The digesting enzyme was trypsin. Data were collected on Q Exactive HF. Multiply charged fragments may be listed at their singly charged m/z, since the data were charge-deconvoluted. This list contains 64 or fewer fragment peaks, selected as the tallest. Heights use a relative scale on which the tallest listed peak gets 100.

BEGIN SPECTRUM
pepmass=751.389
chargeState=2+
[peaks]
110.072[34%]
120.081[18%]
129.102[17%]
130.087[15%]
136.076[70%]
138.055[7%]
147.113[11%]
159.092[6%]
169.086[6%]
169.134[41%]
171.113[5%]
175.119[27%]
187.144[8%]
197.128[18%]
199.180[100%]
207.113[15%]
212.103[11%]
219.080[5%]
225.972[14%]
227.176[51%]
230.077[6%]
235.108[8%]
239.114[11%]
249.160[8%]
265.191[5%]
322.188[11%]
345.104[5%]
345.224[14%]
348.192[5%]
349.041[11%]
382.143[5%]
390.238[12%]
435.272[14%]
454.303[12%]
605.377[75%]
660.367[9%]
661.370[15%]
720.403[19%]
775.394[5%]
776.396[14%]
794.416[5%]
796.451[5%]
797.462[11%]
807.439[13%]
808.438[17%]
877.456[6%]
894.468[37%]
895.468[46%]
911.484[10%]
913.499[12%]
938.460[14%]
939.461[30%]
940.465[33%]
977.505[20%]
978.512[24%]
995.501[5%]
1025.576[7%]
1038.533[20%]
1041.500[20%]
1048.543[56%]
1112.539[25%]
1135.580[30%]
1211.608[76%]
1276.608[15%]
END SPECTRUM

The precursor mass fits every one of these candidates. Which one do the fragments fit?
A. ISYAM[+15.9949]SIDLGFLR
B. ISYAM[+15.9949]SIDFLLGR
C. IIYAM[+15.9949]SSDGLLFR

IIYAM[+15.9949]SSDGLLFR, choice C. Matched b and y ions stand at 4 for A, 4 for B and 11 for C.

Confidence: 0.99
Annotation: Imm-F = 120.08; Imm-Y = 136.08; y1 = 175.12; a2 = 199.18; b2 = 227.18; y2 = 322.19; internal IYA = 348.19; internal YAM[+15.9949] = 382.14; b3 = 390.24; y3 = 435.27; y5 = 605.38; y6 = 720.40; y7 = 807.44; y8 = 894.47; y9-CH4SO = 977.51; y9-CH4SO 13C = 978.51; y9 = 1041.50; y10-CH4SO = 1048.54; y10 = 1112.54; y11-CH4SO = 1211.61